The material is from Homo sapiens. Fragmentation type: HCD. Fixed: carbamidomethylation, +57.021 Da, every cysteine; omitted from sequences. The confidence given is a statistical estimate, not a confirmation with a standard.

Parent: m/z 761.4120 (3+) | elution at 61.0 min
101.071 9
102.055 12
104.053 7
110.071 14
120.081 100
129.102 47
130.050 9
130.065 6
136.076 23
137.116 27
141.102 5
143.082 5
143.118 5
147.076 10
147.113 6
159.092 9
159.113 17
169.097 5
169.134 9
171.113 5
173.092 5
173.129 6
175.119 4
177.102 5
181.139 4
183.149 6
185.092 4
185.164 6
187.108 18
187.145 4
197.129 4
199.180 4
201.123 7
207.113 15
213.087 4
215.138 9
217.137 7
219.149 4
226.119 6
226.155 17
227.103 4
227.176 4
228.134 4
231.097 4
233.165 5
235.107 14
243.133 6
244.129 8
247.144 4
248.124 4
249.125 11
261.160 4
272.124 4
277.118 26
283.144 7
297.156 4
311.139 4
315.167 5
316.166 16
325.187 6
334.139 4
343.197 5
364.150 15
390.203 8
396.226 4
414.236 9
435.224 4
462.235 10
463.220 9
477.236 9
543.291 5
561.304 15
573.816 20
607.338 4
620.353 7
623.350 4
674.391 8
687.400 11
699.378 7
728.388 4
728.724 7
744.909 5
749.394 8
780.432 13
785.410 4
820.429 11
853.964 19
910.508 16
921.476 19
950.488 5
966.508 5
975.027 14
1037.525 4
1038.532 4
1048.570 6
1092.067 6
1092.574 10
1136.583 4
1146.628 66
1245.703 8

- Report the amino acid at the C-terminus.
  Leucine or isoleucine, written L/I.

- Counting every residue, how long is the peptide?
  20 residues.

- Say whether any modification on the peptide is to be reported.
  The answer is no.

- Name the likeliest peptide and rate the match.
  VSFELFADKVPKTAENFRAL - secure, 99%

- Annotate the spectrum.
  y5 at 620.35 | y6 at 749.39 | y7 at 820.43 | y8 at 921.48 | y10 at 1146.63 | y10^2+ at 573.82 | y11 at 1245.70 | y11^2+ at 623.35 | y12^2+ at 687.40 | y13^2+ at 744.91 | y14^2+ at 780.43 | y15^2+ at 853.96 | y16^2+ at 910.51 | y17^2+ at 975.03 | y18^2+ at 1048.57 | y18^3+ at 699.38 | y19^2+ at 1092.07 | y19^3+ at 728.39 | b2 at 187.11 | b4 at 463.22 | b9 at 1037.53 | b10 at 1136.58 | y17-NH3^2+ at 966.51 | b2-H2O at 169.10 | b3-H2O at 316.17 | a2 at 159.11 | a4 at 435.22 | internal VP-CO at 169.13 | internal TA at 173.09 | internal VP at 197.13 | internal SF-CO at 207.11 | internal EL-CO at 215.14 | internal PK at 226.16 | internal LF-CO at 233.17 | internal SF at 235.11 | internal EL at 243.13 | internal DK at 244.13 | internal FE-CO at 249.13 | internal LF at 261.16 | internal FE at 277.12 | internal ADK at 315.17 | internal FAD at 334.14 | internal DKV at 343.20 | internal SFE at 364.15 | internal FEL at 390.20 | internal ADKV at 414.24 | internal FADK at 462.24 | internal SFEL at 477.24 | immonium E at 102.06 | immonium F at 120.08 | y19^3+ isotope at 728.72 | b9 isotope at 1038.53 | y19^2+ isotope at 1092.57